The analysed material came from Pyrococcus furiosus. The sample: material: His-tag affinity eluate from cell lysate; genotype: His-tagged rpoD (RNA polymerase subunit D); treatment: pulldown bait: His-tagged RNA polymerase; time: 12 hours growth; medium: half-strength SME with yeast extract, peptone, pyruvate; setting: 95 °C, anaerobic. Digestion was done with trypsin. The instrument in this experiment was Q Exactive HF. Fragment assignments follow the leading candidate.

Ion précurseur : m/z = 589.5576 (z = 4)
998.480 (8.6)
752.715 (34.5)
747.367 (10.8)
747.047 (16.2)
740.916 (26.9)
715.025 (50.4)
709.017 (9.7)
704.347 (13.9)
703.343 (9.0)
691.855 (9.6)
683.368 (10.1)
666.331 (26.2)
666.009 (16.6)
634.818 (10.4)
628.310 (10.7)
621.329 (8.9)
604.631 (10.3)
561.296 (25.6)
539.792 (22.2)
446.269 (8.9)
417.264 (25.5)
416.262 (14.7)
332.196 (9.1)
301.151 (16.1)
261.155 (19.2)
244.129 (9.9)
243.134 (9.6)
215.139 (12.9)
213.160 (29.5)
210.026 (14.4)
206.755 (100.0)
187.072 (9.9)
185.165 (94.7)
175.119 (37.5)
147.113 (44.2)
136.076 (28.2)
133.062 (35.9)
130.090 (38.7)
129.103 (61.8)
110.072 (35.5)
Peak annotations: y1 +K = 147.11, y2 +N = 261.16, y3 +A = 332.20, y18(3+) = 715.03, y19(3+) +I = 752.72, b2 +VI = 213.16, b12(2+) = 683.37, y1-H2O = 129.10, y2-NH3 = 244.13, a2 = 185.17, imm(H) = 110.07, imm(Y) = 136.08
Sequences that fit:
1. VIELSLGRRPEDDKDHYANK	0.90
Molecular formula: C101H163N31O34; Theoretical neutral mass: 2354.1979 Da; Mass error: +1.5 ppm; Share of listed intensity explained: 43%; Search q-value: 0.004; Residues the ladder does not order: E3-D12, D13-Y17